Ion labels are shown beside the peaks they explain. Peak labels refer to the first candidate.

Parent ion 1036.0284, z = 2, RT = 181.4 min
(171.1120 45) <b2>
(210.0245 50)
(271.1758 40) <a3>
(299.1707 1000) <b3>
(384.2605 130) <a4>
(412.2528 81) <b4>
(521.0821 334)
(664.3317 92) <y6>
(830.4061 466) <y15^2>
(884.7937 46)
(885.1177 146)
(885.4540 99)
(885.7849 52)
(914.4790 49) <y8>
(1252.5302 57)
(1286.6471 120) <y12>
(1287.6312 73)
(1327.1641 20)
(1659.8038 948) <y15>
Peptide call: LGQIPFEGSLDLHGMTVEK, 0.90
Modified residues: none
Molecular formula: C92H147N23O29S
Theoretical neutral mass: 2070.0456 Da
Intensity explained: 77%
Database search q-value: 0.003
Taxon: Pseudomonas putida
Measured neutral mass: 2070.042 Da
Order taken from the database: L1-G2, P5-E7, G8-D11, L12-H13, G14-K19

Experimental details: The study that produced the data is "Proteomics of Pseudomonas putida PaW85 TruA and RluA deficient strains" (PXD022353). Sample origin: Pseudomonas putida KT2440. Recorded for this sample: strain: PaW85 (KT2440 isogenic); material: whole cells; genotype: truA deletion; medium: M9 glucose + casamino acids; time: mid-log phase. Protease: trypsin. Note that the instrument was LTQ Orbitrap XL.